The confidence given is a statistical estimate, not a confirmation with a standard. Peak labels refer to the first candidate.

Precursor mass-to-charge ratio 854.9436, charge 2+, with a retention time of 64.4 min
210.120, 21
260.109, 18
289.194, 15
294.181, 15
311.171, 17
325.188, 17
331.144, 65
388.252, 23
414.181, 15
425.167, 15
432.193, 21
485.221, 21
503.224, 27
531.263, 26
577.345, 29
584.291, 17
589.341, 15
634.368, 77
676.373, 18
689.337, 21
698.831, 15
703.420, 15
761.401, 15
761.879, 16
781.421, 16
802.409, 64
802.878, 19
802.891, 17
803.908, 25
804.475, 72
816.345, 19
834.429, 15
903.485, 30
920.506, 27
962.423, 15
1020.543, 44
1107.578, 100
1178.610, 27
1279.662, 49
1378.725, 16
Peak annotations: 577.345 = y5 | 634.368 = y6 | 804.475 = y8 | 1020.543 = y10 | 1107.578 = y11 | 1178.610 = y12 | 1279.662 = y13 | 1378.725 = y14 | 331.144 = b3 | 531.263 = b5 | 689.337 = b7 | 962.423 = b10 | 584.291 = b6-H2O | 432.193 = internal AC[+57.0215]VT
Sequence: VAC[+57.0215]VTASTDGIGFAIAR (0.99)
PTMs: carbamidomethylation on C3 | Precursor mass error: +6.6 ppm | Bond coverage: 9 of 16 | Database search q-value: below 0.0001 | Precursor neutral mass: 1707.873 Da | Residues the ladder does not order: V1-C3, T8-D9, F13-R17

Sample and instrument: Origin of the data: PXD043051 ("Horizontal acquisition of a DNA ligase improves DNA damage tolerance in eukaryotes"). The biological source of the sample is Adineta vaga. Recorded for this sample: material: whole animal soluble protein extract. Digestion: trypsin. What were the spectra measured on? timsTOF Pro.